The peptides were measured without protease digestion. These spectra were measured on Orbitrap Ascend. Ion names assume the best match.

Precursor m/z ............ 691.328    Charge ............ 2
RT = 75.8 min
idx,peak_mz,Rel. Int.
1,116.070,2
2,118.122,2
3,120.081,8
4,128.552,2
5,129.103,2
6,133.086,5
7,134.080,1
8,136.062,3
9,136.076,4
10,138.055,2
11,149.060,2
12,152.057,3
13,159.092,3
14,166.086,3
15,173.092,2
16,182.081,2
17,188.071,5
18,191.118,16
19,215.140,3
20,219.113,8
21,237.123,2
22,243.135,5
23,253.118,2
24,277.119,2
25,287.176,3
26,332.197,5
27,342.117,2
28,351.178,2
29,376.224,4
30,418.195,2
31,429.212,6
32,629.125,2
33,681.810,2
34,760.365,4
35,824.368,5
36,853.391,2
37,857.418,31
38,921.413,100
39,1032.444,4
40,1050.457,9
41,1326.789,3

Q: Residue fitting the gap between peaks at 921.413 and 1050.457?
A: The gap is 129.044, which matches glutamate (E), residue mass 129.043.

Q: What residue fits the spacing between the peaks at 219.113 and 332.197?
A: Subtraction gives 113.084, which matches the residue mass of leucine or isoleucine (L/I) (113.084).

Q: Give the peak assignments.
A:
921.413: y7
857.418: y7-CH4SO
191.118: a2
1050.457: y8
219.113: b2
120.081: imm F
243.135: internal IE
332.197: b3
824.368: y6
760.365: y6-CH4SO
1032.444: y8-H2O
166.086: y1
215.140: internal IE-CO
277.119: y2-H2O

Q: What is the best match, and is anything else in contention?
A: AFIEPPERM(ox)EF 99%

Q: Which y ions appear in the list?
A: y1, y6, y7 and y8.

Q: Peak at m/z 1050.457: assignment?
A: That's y8 at m/z 1050.457, in other words the last 8 residues (EPPERMEF), charge 1+.

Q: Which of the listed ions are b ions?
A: b2 and b3.

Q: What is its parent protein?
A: ER membrane protein complex subunit 4 (EMC4, Q5J8M3), residues 166 to 176.